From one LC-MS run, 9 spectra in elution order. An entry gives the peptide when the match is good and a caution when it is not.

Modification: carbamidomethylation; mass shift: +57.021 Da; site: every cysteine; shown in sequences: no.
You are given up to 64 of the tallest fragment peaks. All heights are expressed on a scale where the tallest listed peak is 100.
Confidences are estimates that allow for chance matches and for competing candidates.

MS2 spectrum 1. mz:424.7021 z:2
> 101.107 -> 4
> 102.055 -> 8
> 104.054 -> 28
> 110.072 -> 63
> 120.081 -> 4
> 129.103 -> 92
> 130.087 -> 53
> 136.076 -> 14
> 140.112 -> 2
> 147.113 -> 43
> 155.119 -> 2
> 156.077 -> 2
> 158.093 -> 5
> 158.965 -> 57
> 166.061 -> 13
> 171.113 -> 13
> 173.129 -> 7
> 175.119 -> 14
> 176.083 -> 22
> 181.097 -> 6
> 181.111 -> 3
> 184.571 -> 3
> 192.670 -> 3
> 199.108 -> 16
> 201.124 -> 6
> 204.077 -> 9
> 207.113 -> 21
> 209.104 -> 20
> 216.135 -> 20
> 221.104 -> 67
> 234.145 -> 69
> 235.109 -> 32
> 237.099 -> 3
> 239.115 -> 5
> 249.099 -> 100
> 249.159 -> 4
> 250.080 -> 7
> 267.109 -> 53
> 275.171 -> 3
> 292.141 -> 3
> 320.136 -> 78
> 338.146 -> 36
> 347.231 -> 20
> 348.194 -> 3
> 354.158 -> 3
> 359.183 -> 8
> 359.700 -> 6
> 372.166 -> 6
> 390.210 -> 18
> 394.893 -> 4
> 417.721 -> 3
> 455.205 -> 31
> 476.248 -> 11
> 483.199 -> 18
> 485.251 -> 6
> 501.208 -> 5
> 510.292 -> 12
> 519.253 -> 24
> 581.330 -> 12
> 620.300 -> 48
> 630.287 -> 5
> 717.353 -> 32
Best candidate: MPTEGGTR
Estimated probability: 0.90
Explained intensity: 14% | Cleavages seen: 5 of 7 | Protein: Molecular chaperone Hsp33 (HMPREF9195_00067, A0AA87NW94) | Neutral mass: 847.390 Da
Explained peaks: E immonium at 102.06, M immonium at 104.05, y1-NH3 at 158.09, y1 at 175.12, y7 2+ at 359.18, y4 at 390.21, y5 at 519.25, y6 at 620.30, y7 at 717.35
Likely interfering peptide: EHAYLSK, charge 2, m/z 424.22; its peaks: y1 at 147.11, y2 at 234.15, b2 at 267.11, b3 at 338.15, y3 at 347.23, b4 at 501.21, y4 at 510.29, y5 at 581.33

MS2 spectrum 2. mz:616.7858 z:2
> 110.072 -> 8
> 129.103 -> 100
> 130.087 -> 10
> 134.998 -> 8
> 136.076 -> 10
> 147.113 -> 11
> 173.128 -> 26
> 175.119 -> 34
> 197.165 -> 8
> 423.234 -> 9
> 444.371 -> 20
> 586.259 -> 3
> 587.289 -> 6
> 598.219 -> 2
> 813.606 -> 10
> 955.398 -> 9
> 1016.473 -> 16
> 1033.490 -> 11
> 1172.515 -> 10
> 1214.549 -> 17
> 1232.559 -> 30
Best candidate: no reliable match
Neutral mass: 1231.557 Da

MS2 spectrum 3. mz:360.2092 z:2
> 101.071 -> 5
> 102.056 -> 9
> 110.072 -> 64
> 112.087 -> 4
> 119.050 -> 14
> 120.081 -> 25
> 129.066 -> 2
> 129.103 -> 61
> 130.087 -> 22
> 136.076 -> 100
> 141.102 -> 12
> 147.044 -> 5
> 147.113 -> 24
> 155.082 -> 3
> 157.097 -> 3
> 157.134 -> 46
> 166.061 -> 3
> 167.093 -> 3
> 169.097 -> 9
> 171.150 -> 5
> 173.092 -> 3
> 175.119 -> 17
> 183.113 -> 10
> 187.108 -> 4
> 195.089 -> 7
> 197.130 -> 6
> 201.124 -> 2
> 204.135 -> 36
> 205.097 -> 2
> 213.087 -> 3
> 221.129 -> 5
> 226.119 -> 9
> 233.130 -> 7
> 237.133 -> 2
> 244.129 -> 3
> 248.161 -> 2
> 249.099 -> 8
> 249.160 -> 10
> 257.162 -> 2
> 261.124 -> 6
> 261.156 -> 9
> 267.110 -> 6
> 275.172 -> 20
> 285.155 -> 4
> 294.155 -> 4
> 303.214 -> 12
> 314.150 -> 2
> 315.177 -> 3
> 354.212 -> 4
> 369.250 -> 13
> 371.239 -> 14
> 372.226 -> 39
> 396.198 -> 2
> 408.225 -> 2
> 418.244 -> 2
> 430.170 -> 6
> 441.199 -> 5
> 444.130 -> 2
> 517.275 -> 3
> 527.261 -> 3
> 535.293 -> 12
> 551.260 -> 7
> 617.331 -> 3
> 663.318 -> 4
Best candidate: ALYPAGK
Estimated probability: 0.90
Explained intensity: 57% | Cleavages seen: 5 of 6 | Protein: Cyclic nucleotide-binding domain-containing protein (HMPREF9195_00483, A0AA87NUK1) | Neutral mass: 718.404 Da
Explained peaks: int. AG-CO at 101.07, int. AG at 129.07, y1-H2O at 129.10, y1-NH3 at 130.09, Y immonium at 136.08, int. PA-CO at 141.10, y1 at 147.11, a2 at 157.13, int. PA at 169.10, y2-NH3 at 187.11, y2 at 204.14, int. PAG at 226.12, int. YP-CO at 233.13, y3-H2O at 257.16, int. YP at 261.12, y3 at 275.17, y4-H2O at 354.21, y4 at 372.23, y5 at 535.29

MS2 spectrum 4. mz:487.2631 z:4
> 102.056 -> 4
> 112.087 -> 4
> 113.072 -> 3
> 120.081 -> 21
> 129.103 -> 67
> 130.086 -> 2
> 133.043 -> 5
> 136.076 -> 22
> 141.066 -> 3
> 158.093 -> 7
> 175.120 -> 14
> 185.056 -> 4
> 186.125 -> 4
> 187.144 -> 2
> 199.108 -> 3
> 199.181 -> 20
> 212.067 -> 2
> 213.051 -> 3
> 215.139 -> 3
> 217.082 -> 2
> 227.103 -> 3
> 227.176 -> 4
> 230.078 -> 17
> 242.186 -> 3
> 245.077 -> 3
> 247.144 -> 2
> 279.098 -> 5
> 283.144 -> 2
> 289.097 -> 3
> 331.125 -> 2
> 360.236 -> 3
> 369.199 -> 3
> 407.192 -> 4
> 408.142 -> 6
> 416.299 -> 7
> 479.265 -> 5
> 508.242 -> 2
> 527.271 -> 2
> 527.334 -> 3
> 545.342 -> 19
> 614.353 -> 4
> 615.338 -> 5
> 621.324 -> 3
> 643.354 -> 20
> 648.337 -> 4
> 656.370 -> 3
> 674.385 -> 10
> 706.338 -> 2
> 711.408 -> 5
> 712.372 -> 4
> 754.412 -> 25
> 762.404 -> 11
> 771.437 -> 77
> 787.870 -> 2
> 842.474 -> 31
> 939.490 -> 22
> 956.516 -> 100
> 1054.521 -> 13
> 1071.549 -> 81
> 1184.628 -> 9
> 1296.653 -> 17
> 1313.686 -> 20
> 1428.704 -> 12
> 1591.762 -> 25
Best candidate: unknown
Neutral mass: 1945.023 Da

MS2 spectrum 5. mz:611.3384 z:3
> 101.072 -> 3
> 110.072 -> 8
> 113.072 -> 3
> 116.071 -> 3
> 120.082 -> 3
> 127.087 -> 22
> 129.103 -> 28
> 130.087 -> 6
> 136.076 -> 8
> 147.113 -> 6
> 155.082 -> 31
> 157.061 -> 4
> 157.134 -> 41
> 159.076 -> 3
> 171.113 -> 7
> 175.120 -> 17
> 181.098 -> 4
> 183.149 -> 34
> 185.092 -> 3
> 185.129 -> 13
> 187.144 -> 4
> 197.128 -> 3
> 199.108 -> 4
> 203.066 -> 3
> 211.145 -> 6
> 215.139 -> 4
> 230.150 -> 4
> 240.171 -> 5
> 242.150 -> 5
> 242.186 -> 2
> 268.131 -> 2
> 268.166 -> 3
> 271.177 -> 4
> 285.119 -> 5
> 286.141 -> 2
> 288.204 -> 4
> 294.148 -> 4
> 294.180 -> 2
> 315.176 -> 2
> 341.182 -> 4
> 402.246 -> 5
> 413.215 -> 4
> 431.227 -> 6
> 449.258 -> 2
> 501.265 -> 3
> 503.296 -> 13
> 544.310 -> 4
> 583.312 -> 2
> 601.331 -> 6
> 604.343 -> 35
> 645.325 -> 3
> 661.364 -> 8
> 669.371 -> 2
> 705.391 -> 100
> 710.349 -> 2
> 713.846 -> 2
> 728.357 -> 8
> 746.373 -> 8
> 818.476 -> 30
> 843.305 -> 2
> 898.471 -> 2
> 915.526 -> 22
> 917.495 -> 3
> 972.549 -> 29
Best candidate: SDIKGGSTIGPITTTNLR as its M+1 isotope
Estimated probability: 0.90
Explained intensity: 65% | Cleavages seen: 13 of 17 | Neutral mass: 1830.993 Da (M+1 peak)
Explained peaks: int. GP-CO at 127.09, int. GP at 155.08, int. IG at 171.11, y1 at 175.12, int. PI-CO at 183.15, int. TI-CO at 187.14, int. TI-H2O at 197.13, b2 at 203.07, int. PI at 211.15, int. TI at 215.14, int. IK at 242.19, int. IGP at 268.17, y2-NH3 at 271.18, y2 at 288.20, y3 at 402.25, y8-H2O 2+ at 449.26, b5 at 501.27, y4 at 503.30, y5 at 604.34, b7 at 645.33, y6 at 705.39, b8-H2O at 728.36, b8 at 746.37, y7 at 818.48, b10-H2O at 898.47, y8 at 915.53, y9 at 972.55

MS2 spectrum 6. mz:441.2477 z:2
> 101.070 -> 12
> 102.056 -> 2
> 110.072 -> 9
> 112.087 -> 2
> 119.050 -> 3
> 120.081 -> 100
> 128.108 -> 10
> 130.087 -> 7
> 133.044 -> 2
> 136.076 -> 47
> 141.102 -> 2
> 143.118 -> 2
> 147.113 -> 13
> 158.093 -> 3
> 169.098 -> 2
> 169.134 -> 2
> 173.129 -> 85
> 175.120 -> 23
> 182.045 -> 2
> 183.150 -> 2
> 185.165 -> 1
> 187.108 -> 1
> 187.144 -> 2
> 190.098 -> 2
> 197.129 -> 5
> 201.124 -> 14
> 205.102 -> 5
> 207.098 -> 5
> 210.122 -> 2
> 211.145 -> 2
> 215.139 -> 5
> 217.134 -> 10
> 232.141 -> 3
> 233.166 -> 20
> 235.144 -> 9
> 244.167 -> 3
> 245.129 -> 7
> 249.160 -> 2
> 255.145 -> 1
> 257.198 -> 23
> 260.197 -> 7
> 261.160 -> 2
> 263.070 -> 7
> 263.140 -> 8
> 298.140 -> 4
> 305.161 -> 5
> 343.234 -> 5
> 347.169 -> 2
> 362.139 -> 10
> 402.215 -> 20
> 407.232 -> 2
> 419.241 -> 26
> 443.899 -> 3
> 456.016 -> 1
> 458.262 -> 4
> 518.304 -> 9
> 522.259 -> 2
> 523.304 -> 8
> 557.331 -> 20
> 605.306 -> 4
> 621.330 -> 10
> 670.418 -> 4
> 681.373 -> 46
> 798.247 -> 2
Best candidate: TVYVPFR
Estimated probability: 0.55
Neutral mass: 880.481 Da
Explained peaks: R-NH3 immonium at 112.09, F immonium at 120.08, Y immonium at 136.08, y1-NH3 at 158.09, int. VP-CO at 169.13, a2 at 173.13, y1 at 175.12, int. VP at 197.13, b2 at 201.12, int. PF-CO at 217.13, int. VY-CO at 235.14, int. PF at 245.13, int. VY at 263.14, y2-NH3 at 305.16, y3-NH3 at 402.22, y3 at 419.24, y5 at 681.37

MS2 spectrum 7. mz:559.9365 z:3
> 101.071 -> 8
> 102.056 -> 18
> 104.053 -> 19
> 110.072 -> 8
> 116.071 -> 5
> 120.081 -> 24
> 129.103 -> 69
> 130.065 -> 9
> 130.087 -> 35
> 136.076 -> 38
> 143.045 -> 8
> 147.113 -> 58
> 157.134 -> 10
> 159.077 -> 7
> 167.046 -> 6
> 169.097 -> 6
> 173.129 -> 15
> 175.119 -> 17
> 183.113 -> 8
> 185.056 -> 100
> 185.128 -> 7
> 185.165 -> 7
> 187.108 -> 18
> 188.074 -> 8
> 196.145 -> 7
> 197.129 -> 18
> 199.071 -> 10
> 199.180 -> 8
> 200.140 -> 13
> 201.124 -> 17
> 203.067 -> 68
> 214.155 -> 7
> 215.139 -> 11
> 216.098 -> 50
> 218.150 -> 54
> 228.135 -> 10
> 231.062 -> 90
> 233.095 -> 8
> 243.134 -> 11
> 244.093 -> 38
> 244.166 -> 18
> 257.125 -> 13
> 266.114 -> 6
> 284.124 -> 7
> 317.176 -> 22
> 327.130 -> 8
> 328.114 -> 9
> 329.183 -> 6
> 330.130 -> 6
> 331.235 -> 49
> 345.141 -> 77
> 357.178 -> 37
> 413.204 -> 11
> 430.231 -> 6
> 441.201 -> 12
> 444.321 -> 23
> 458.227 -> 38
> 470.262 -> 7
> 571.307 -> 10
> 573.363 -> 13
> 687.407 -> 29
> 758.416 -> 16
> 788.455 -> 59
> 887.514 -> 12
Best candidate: MEWDETKNELNIR
Estimated probability: 0.45
Neutral mass: 1676.788 Da
Explained peaks: E immonium at 102.06, M immonium at 104.05, y1 at 175.12, a2 at 233.10, y6 at 758.42

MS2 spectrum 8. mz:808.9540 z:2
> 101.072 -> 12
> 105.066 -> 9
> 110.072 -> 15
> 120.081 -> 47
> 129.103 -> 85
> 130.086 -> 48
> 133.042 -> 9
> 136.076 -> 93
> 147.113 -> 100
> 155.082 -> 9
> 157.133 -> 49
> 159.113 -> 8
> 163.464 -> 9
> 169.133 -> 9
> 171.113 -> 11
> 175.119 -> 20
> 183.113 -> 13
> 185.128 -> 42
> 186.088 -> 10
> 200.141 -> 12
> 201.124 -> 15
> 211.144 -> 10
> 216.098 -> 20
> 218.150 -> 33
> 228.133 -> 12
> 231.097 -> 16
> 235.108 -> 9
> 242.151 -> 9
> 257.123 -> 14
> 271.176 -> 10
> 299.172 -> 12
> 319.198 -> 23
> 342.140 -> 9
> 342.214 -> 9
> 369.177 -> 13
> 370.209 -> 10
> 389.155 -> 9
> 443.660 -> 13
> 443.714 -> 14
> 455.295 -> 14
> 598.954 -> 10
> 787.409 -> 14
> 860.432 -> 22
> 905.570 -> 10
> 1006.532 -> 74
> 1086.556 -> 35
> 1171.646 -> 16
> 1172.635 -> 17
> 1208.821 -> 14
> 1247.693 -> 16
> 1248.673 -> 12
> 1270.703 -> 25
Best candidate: no reliable match
Neutral mass: 1615.893 Da

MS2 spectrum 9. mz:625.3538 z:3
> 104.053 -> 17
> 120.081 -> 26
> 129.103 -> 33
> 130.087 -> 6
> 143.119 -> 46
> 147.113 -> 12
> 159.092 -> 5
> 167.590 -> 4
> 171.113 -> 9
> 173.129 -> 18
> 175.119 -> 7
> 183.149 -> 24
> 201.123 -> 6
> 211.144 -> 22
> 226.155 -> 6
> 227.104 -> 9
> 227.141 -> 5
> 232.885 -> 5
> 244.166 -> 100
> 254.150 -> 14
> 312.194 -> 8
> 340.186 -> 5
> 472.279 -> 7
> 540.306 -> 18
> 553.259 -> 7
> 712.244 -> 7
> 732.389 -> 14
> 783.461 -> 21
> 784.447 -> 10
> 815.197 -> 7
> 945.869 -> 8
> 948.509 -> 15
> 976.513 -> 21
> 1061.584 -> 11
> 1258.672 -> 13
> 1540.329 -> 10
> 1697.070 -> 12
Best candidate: unassigned
Neutral mass: 1873.040 Da

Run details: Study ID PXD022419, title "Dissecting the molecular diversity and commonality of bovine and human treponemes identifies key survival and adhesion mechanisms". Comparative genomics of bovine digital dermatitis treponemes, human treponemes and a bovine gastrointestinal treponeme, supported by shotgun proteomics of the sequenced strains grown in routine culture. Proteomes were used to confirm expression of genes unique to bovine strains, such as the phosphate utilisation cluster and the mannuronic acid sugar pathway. Sample conditions: material: cell pellet. The enzyme used for digestion was trypsin. The instrument used was Q Exactive.